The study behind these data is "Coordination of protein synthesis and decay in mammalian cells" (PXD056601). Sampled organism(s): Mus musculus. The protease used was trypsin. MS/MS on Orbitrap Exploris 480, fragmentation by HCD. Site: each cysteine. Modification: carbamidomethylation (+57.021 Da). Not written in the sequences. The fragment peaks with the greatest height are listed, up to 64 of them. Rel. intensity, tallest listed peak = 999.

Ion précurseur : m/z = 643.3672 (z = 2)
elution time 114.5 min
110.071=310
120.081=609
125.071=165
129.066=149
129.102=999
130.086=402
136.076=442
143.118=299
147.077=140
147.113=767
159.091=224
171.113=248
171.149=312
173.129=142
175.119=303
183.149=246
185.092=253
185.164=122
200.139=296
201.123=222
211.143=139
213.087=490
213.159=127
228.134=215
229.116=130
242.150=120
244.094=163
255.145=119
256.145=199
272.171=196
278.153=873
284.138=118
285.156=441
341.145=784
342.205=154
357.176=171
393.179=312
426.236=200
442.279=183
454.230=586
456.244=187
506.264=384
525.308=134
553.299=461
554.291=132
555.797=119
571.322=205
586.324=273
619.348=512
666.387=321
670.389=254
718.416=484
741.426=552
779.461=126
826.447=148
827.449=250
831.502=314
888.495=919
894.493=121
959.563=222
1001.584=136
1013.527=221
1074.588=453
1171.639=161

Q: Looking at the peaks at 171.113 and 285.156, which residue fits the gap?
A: Taking the difference yields 114.043, in agreement with asparagine (N), residue mass 114.043.

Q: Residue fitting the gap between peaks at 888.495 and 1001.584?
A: Gap of 113.089 observed, consistent with residue mass 113.084 for leucine or isoleucine (L/I).

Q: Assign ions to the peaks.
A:
* 120.081 = Imm-F
* 143.118 = a2
* 171.113 = b2
* 175.119 = y1
* 255.145 = y2-NH3
* 272.171 = y2
* 285.156 = b3
* 442.279 = y4
* 554.291 = y5-NH3
* 571.322 = y5
* 670.389 = y6
* 741.426 = y7
* 826.447 = b8-H2O
* 888.495 = y8
* 1001.584 = y9

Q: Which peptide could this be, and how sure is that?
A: GLNIFAVEVAPR (prob. 99%)
Further peaks fit a co-eluting peptide: IPDQLVILDMK (2+, m/z 642.86): y1 147.113, b2 211.143, y2 278.153, y3 393.179, b4 454.230, y4 506.264, y5 619.348, b6 666.387, y6 718.416, y7 831.502, y8 959.563, y9 1074.588, y10 1171.639